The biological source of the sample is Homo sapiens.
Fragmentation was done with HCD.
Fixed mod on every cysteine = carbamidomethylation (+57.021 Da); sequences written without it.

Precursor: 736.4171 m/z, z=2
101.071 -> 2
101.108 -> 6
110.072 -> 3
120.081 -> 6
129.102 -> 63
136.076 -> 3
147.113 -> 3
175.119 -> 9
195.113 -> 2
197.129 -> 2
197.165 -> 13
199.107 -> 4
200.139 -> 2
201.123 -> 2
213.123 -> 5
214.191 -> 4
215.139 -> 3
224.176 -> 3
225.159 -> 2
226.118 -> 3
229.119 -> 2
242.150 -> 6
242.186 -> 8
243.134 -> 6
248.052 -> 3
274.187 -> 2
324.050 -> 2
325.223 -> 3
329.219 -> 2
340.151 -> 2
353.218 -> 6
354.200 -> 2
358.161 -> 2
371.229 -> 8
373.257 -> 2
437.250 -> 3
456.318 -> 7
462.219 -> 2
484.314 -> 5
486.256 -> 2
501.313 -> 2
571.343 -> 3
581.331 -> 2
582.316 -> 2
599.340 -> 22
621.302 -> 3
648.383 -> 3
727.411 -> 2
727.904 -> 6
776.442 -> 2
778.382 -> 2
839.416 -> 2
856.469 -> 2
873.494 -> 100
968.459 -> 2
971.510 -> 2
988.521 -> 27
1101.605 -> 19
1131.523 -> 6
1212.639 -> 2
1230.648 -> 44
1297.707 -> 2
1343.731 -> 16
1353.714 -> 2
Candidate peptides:
1) KIEIDPQFQVVR | very strong, 99%
Modified residues: none
Chemical formula: C67H110N18O19
Monoisotopic mass: 1470.8195 Da
Share of listed intensity explained: 72%
Bond coverage: 11 of 11
Measured neutral mass: 1470.820 Da
Annotated peaks: 175.119 = y1, 274.187 = y2, 373.257 = y3, 501.313 = y4, 648.383 = y5, 776.442 = y6, 873.494 = y7, 437.250 = y7 2+, 988.521 = y8, 1101.605 = y9, 1230.648 = y10, 1343.731 = y11, 242.186 = b2, 371.229 = b3, 484.314 = b4, 599.340 = b5, 1297.707 = b11, 856.469 = y7-NH3, 1212.639 = y10-H2O, 224.176 = b2-H2O, 225.159 = b2-NH3, 353.218 = b3-H2O, 354.200 = b3-NH3, 581.331 = b5-H2O, 582.316 = b5-NH3, 101.108 = a1, 214.191 = a2, 456.318 = a4, 571.343 = a5, 727.411 = precursor-H2O 2+, 727.904 = precursor-NH3 2+, 201.123 = int. ID-CO, 215.139 = int. IE-CO, 226.118 = int. PQ, 229.119 = int. ID, 243.134 = int. IE, 340.151 = int. EID-H2O, 358.161 = int. EID, 101.071 = immonium Q, 120.081 = immonium F